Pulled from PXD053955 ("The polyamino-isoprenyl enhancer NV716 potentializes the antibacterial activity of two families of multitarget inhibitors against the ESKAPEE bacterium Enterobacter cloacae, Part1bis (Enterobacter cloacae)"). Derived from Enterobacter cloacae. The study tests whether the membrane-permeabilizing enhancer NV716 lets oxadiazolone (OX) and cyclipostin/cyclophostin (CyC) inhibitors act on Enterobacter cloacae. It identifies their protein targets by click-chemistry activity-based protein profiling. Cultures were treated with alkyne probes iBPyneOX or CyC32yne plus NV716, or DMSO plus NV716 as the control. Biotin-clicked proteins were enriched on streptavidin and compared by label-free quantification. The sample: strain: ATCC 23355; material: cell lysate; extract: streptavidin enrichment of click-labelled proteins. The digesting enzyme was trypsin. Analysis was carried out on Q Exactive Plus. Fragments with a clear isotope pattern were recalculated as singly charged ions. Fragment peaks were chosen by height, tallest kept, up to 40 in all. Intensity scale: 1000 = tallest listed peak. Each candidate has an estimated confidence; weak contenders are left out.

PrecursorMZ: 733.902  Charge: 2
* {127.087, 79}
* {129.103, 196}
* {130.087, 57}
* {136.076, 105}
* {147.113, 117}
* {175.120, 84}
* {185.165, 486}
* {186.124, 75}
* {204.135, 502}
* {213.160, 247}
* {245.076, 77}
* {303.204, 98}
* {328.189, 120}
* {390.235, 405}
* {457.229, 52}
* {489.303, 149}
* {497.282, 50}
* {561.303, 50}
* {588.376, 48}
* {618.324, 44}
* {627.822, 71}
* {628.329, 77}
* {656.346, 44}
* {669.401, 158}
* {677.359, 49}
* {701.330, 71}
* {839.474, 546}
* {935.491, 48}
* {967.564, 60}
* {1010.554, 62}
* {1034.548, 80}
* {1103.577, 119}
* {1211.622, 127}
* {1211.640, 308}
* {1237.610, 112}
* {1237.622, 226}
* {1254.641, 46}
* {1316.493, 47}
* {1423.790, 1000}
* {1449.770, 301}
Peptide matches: {"LVDEK(+43.01)GGHVVSVGK": "90%"}
Modified residues: carbamylation on K5
Theoretical neutral mass: 1465.7889 Da
Intensity explained: 57%
Species: Enterobacter cloacae
Measured neutral mass: 1465.789 Da
Residues whose order the peaks leave open: G6-H8
Peaks accounted for:
147.113  y1
204.135  y2
303.204  y3
390.235  y4
489.303  y5
588.376  y6
839.474  y9
1254.641  y12
627.822  y12²⁺
677.359  y13²⁺
213.160  b2
328.189  b3
457.229  b4
628.329  b5
129.103  y1-H2O
130.087  y1-NH3
186.124  y2-H2O
497.282  y10-NH3²⁺
561.303  y11-H2O²⁺
1237.622  y12-NH3
185.165  a2
245.076  internal-DE